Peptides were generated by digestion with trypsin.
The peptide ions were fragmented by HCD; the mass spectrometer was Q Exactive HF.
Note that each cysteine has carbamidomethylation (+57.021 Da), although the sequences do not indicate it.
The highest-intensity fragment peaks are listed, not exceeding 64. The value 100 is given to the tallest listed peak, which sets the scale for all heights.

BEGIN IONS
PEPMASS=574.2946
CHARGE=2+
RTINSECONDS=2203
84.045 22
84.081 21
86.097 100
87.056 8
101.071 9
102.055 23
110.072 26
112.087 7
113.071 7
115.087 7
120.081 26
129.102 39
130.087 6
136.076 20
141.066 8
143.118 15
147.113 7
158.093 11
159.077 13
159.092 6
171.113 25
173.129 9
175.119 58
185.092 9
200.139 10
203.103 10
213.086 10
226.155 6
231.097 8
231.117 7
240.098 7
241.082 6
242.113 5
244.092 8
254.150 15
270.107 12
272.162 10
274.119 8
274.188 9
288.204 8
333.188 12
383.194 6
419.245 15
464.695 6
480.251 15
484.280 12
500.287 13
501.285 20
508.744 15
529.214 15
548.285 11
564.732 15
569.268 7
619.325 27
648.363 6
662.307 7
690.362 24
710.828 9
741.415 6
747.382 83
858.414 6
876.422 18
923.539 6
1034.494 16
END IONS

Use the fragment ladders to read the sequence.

Given a precursor m/z of 574.2946 and a charge of 2+, the neutral mass equals 1146.575 Da.

y ions read from the C-terminal end; the starting point is water plus a proton (19.018):
y1 175.119: +156.101 = R
y2 288.204: +113.085 = L/I
y3 419.245: +131.041 = M
y4 548.285: +129.040 = E
y5 619.325: +71.040 = A
y6 690.362: +71.037 = A
y7 747.382: +57.020 = G
y8 876.422: +129.040 = E
y10 1034.494: +158.072 = possibly A + S, or G + T (order not shown)
What is left from the last y ion to MH+: 113.09 = L/I

b ladder from the N-terminus, baseline proton = 1.007:
b2 171.113: +170.106 = possibly A + V, or G + L/I (order not shown)
b3 272.162: +101.049 = T

Given the precursor mass, the b ion at 171.113 and the y ion at 1034.494 break bonds that are 57.02 apart: G

Answer: the peptide is LGTEGAAEMLR, with calculated mass 1146.570 Da. Telling L from I takes more than these masses.

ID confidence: 99%
Interpreted peaks: 84.045 immonium E-18, 86.097 immonium L/I, 102.055 immonium E, 112.087 immonium R-17, 141.066 int. GT-18, 143.118 a2, 158.093 y1-17, 159.077 int. GT, 171.113 b2, 175.119 y1, 203.103 int. TE-28, 213.086 int. TE-18, 231.097 int. TE, 254.150 b3-18, 272.162 b3, 288.204 y2, 383.194 b4-18, 419.245 y3, 508.744 y10-18(2+), 548.285 y4, 619.325 y5, 690.362 y6, 747.382 y7, 858.414 y8-18, 876.422 y8, 1034.494 y10